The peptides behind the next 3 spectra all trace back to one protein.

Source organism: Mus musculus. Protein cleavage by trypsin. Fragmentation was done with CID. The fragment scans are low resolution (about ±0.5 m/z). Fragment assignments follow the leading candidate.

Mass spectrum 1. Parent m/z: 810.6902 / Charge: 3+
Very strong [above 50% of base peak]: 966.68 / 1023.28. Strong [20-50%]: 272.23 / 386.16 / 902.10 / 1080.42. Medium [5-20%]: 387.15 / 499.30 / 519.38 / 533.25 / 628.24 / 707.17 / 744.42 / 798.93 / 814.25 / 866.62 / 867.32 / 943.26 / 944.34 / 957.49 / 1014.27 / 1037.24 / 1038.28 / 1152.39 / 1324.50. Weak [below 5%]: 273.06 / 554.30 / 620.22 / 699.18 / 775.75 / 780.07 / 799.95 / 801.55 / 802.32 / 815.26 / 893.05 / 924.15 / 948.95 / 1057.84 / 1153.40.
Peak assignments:
y2 +PR	272.23
y3 +N	386.16
y4 +L	499.30
y5 +E	628.24
y6 +A	699.18
y7 +D	814.25
y8 +E	943.26
b3 +(tmt)-SSE	533.25
b4 +S	620.22
b5 +S	707.17
b6 +C(cam)	867.32
b7 +G	924.15
b8 +L	1037.24
b9 +D	1152.39
b11 +GD	1324.50
b12²⁺ +Y	744.42
b14²⁺ +ED	866.62
b15²⁺ +A	902.10
b16²⁺ +E	966.68
b17²⁺ +L	1023.28
b18²⁺ +N	1080.42
b16-H2O²⁺	957.49
y18²⁺ or b17-H2O²⁺	1014.27
y3 M+1	387.15
y7 M+1	815.26
y8 M+1	944.34
b9 M+1	1153.40
Proposed peptide: (tmt)-SSESSC(cam)GLDGDYEDAELNPR
Confidence: 0.99

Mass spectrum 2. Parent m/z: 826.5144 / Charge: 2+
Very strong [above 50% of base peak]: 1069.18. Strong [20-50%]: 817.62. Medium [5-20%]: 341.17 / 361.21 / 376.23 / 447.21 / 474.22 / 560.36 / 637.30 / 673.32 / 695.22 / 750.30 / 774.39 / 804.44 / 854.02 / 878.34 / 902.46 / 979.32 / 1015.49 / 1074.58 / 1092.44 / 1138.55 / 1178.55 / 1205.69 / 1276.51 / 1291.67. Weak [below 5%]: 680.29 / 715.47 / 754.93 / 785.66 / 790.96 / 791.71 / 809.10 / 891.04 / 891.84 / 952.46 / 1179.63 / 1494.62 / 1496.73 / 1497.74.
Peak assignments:
y1 +K(tmt)	376.23
y2 +A	447.21
y3 +L	560.36
y4 +L	673.32
y5 +T	774.39
y6 +Q	902.46
y7 +L	1015.49
y8 +Y	1178.55
y9 +I	1291.67
b1 +(tmt)-M	361.21
b2 +I	474.22
b3 +Y	637.30
b4 +L	750.30
b5 +Q	878.34
b6 +T	979.32
b7 +L	1092.44
b8 +L	1205.69
b9 +A	1276.51
b7-H2O	1074.58
prec-H2O²⁺	817.62
y8 M+1	1179.63
Proposed peptide: (tmt)-MIYLQTLLAK(tmt)
Confidence: 0.99

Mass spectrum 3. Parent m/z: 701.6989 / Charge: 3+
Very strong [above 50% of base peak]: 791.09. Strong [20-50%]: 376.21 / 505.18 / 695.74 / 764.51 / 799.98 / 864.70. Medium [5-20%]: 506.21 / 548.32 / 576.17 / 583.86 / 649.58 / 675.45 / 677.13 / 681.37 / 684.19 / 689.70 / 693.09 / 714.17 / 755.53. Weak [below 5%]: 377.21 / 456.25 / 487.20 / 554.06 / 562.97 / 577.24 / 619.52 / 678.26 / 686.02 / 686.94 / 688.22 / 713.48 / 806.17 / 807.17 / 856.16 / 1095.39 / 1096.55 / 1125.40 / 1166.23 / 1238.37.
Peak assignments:
y1 +K(tmt)	376.21
y2 +E	505.18
y3 +A	576.17
y4 +T	677.13
y5 +E	806.17
y8²⁺ +VAM	554.06
b8	1095.39
b8²⁺	548.32
b9²⁺ +A	583.86
b10²⁺ +M	649.58
b12²⁺ +ET	764.51
b13²⁺ +A	799.98
b14²⁺ +E	864.70
y2-H2O	487.20
b12-H2O²⁺	755.53
b13-H2O²⁺	791.09
prec-H2O³⁺	695.74
y1 M+1	377.21
y2 M+1	506.21
y3 M+1	577.24
y4 M+1	678.26
Proposed peptide: (tmt)-AFVDNYGVAMETAEK(tmt)
Confidence: 0.99

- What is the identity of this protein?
  Breakpoint cluster region protein (Bcr, Q6PAJ1).

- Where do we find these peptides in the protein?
  MIYLQTLLAK (56-65), SSESSCGLDGDYEDAELNPR (236-255), AFVDNYGVAMETAEK (592-606).

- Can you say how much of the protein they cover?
  They cover 4% of the protein, 45 of its 1270 residues.